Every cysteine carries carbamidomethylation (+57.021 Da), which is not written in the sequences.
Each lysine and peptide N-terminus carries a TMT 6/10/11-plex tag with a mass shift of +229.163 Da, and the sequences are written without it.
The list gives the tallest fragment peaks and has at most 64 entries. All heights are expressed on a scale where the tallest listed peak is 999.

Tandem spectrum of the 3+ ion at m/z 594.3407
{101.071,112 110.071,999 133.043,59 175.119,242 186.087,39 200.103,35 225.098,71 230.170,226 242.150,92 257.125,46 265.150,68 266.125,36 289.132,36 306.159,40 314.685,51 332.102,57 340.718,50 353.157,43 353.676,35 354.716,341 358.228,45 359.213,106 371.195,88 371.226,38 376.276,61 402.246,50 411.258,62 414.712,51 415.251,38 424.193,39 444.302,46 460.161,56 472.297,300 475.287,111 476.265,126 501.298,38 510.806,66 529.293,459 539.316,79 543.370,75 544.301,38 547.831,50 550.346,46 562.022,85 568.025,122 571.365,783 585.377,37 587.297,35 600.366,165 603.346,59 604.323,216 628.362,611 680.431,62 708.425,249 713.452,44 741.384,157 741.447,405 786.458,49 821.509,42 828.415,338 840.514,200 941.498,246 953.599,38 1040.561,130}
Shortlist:
1. QGNVLVISHQAVMR - confident
Modified residues: only the fixed ones
Elemental formula: C74[13C]4H134N23[15N]O21S
Precursor mass error: +1.2 ppm
Intensity explained: 60%
Backbone bonds with an ion: 12 of 13
From protein: 6-phosphofructo-2-kinase/fructose-2,6-bisphosphatase 2 (Pfkfb2, Q9JJH5)
Location: 386-399
Observed mass: 1780.000 Da
Order not shown by the fragments: A11-V12
Identified fragments:
mz,ion
175.12,y1
306.16,y2
476.27,y4
604.32,y5
741.38,y6
371.20,y6^2+
828.42,y7
414.71,y7^2+
941.50,y8
1040.56,y9
358.23,b1
415.25,b2
529.29,b3
628.36,b4
741.45,b5
840.51,b6
953.60,b7
289.13,y2-17
587.30,y5-17
501.30,a3
600.37,a4
713.45,a5
200.10,int(QA)
225.10,int(SH)
266.13,int(HQ)
353.16,int(SHQ)
424.19,int(SHQA)
101.07,imm Q
110.07,imm H
230.17,whole tag

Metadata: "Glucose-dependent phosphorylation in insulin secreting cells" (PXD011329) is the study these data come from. The specimen is from Rattus norvegicus. Recorded for this sample: strain: INS-1E; material: cell lysate; medium: Krebs-Ringer bicarbonate HEPES buffer; extract: TiO2 phosphopeptide-enriched; multiplexed conditions: high glucose 16.7 mM and low glucose 2.5 mM at 5, 30 and 60 min. Digestion enzyme: trypsin. Instrument of acquisition: LTQ Orbitrap Elite.